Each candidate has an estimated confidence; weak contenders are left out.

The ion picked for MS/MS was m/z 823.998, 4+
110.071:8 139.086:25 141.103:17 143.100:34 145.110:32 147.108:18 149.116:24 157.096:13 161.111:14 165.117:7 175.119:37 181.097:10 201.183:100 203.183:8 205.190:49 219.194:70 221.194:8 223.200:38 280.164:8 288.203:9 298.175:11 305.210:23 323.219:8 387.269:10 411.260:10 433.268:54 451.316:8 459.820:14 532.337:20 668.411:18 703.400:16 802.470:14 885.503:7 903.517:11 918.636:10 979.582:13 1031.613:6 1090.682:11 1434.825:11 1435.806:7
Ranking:
#1 [iTRAQ8plex]-QVGNVTK[iTRAQ8plex]PTVIISQEGDK[iTRAQ8plex]VVIR (confidence 99%)
PTMs: an iTRAQ 8-plex tag on the N-terminus, an iTRAQ 8-plex tag on K7 and an iTRAQ 8-plex tag on K18
Intensity explained: 39%
Observed mass: 3291.963 Da
Order not fixed by the main ion series: G3-N4, P8-I12, S13-E15, G16-D17, K18-V19
Peak labels:
110.071 8 ?
139.086 25 ?
141.103 17 ?
143.100 34 ?
145.110 32 ?
147.108 18 ?
149.116 24 ?
157.096 13 ?
161.111 14 ?
165.117 7 ?
175.119 37 y1
181.097 10 ?
201.183 100 ?
203.183 8 ?
205.190 49 ?
219.194 70 ?
221.194 8 ?
223.200 38 ?
280.164 8 int. PTV-H2O
288.203 9 y2
298.175 11 int. PTV
305.210 23 whole tag
323.219 8 ?
387.269 10 y3
411.260 10 int. PTVI
433.268 54 b1
451.316 8 y5-NH3^2
459.820 14 y5^2
532.337 20 b2
668.411 18 b7^2
703.400 16 b4
802.470 14 b5
885.503 7 b6-H2O
903.517 11 b6
918.636 10 y5
979.582 13 y15^2
1031.613 6 ?
1090.682 11 y7
1434.825 11 y10
1435.806 7 ?

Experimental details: The biological material was derived from Acanthochromis polyacanthus. Sample details: material: whole brain; time: juvenile, 5 weeks old; extract: protein, tryptic peptides, SCX fractionated; mixed channels: control and elevated CO2 (short-term, long-term, inter-generational) for sensitive and tolerant parental phenotypes. Peptides were produced with trypsin as the protease. Acquisition was done on Q Exactive HF.